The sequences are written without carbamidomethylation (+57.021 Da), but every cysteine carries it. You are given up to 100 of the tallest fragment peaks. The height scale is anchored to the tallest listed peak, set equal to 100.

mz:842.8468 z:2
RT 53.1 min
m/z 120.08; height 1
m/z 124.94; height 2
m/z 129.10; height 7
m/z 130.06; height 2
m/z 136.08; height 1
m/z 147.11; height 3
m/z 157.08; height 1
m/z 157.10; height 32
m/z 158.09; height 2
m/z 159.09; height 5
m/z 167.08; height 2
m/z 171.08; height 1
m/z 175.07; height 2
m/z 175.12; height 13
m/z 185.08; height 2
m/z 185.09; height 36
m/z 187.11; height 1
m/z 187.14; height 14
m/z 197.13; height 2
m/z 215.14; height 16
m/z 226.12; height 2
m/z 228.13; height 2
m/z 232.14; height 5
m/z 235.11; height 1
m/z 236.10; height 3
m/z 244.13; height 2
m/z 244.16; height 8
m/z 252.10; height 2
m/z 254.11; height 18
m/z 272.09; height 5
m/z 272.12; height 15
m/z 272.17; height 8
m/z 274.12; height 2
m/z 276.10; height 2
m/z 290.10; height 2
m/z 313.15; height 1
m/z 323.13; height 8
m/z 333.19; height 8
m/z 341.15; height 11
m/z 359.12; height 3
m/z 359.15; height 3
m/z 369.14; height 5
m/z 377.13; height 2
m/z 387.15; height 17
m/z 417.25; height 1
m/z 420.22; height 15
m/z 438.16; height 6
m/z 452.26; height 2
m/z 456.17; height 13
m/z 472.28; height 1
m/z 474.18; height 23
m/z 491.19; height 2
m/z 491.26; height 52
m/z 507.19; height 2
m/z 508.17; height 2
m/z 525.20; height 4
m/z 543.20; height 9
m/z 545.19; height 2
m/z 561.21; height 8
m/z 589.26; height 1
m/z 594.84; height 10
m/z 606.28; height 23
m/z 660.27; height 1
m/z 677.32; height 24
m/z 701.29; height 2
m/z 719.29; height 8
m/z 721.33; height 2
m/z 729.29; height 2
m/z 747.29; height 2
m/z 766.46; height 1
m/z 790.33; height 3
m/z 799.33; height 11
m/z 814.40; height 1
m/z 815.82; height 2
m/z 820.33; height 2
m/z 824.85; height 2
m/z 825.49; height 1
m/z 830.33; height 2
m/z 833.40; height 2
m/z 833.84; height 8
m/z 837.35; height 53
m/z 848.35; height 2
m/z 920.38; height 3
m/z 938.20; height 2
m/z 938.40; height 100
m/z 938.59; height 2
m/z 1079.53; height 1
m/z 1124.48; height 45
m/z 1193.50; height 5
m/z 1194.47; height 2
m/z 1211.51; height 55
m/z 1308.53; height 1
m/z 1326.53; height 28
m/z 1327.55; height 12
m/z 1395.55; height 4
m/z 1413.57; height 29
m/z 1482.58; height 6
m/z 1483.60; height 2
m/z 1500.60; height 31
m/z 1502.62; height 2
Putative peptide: SPSSDSWTCADASTGR [99%]
Formula: C66H101N21O29S
Calculated monoisotopic mass: 1683.6795 Da
Error: -0.3 ppm
Cleavages seen: 15 of 15
Residues the ladder does not order: none
Fragment annotation: a2 (157.10) | y1-NH3 (158.09) | imm(W) (159.09) | b2-H2O (167.08) | int. SS (175.07) | y1 (175.12) | b2 (185.09) | y2 (232.14) | a3 (244.13) | b3-H2O (254.11) | int. SSD-H2O (272.09) | b3 (272.12) | int. SW (274.12) | int. SSD (290.10) | y3 (333.19) | b4-H2O (341.15) | b4 (359.15) | int. SSDS (377.13) | int. PSSD (387.15) | y4 (420.22) | b5-H2O (456.17) | b5 (474.18) | y5 (491.26) | b6-H2O (543.20) | b6 (561.21) | y6-NH3 (589.26) | y6 (606.28) | y7 (677.32) | a7 (719.29) | b7-H2O (729.29) | b7 (747.29) | y15-H2O++ (790.33) | y15++ (799.33) | y8-NH3 (820.33) | b8-H2O (830.33) | precursor-H2O++ (833.84) | y8 (837.35) | b8 (848.35) | y9-H2O (920.38) | y9 (938.40) | y10 (1124.48) | y11-H2O (1193.50) | y11 (1211.51) | y12-H2O (1308.53) | y12 (1326.53) | y13-H2O (1395.55) | y13 (1413.57) | y14-H2O (1482.58) | y14 (1500.60)

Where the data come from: Sample from Mus musculus. The protease used was trypsin. For these measurements the instrument was Q Exactive Plus and fragmentation was done by HCD.